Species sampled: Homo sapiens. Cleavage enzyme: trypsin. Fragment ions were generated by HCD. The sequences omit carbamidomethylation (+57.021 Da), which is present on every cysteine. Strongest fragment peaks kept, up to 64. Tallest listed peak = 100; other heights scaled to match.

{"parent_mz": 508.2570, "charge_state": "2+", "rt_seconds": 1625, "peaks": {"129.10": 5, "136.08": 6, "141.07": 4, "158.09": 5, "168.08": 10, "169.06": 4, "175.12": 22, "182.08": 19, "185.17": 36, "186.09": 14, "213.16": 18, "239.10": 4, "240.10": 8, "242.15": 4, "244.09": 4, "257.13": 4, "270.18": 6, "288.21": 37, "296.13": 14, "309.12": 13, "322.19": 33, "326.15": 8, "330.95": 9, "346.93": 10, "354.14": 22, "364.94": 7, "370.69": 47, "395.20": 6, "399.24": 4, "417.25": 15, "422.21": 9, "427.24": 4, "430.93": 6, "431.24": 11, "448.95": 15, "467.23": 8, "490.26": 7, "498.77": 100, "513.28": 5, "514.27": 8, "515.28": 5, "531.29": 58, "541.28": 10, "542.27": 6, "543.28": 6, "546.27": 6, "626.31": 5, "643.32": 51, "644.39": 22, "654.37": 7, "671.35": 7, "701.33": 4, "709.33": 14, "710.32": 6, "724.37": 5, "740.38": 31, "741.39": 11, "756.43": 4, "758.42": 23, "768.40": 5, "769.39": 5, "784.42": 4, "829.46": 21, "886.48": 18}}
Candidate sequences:
* QGANINEIR as its M+1 isotope	90%
Formula: C41H71N15O15
Theoretical neutral mass: 1013.5254 Da
Matched intensity: 46%
Organism: Homo sapiens
Precursor neutral mass: 1014.499 Da (M+1 peak)
Residues the ladder does not order: N4-I5
Marked peaks:
158.09,a2
168.08,b2-H2O
169.06,b2-NH3
175.12,y1
186.09,b2
240.10,b3-NH3
244.09,int NE
257.13,b3
288.21,y2
354.14,b4-NH3
399.24,y3-H2O
417.25,y3
467.23,b5-NH3
498.77,prec-H2O++
513.28,y4-H2O
514.27,y4-NH3
531.29,y4
709.33,b7-H2O
710.32,b7-NH3
741.39,y6-NH3
758.42,y6
829.46,y7
886.48,y8